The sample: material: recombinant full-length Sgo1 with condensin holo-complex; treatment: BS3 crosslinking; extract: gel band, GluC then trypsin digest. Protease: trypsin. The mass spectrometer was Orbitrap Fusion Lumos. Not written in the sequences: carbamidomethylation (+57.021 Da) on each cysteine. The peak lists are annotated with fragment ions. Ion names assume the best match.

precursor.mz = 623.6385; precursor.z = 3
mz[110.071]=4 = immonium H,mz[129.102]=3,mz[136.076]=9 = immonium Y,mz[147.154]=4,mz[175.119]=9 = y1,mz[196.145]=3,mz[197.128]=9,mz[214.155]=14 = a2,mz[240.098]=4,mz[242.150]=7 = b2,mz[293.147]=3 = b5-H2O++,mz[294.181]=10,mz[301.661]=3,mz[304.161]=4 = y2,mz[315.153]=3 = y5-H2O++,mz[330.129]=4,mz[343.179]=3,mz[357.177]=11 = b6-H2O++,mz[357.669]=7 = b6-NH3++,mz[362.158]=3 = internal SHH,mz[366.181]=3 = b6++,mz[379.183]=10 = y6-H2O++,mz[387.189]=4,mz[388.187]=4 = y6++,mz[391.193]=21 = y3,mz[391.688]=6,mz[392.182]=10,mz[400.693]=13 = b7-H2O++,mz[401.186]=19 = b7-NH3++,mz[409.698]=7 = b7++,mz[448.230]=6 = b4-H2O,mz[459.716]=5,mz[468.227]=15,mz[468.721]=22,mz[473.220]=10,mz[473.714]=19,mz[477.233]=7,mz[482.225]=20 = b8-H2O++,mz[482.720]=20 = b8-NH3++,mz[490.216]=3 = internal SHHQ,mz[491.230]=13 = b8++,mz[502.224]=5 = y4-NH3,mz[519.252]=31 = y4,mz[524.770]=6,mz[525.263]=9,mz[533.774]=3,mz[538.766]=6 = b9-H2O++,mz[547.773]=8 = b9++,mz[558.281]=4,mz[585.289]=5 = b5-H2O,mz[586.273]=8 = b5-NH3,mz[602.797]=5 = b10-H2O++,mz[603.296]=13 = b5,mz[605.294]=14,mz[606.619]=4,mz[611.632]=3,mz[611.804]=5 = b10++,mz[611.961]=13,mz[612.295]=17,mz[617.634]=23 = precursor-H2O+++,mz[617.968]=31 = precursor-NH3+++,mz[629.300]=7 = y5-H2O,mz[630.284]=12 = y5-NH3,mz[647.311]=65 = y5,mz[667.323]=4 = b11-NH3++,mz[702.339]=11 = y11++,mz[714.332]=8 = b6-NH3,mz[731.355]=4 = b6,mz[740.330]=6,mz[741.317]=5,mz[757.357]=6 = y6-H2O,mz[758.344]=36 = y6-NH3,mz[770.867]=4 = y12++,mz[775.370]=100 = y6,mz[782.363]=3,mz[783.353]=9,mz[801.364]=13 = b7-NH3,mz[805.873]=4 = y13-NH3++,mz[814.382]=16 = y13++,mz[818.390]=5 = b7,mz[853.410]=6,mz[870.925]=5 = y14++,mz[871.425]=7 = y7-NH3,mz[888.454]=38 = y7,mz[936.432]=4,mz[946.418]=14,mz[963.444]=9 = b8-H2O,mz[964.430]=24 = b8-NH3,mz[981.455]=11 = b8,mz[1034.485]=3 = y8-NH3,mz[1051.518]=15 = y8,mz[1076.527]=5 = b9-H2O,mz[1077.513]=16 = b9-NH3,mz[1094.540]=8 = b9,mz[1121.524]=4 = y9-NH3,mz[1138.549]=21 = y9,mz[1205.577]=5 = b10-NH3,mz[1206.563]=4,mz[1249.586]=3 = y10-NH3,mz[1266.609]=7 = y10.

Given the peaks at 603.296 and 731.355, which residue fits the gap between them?
It works out to 128.059, which fits glutamine (Q) (residue mass 128.059).

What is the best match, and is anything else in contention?
  QLSHHQSYIQQQSER | firm, 99%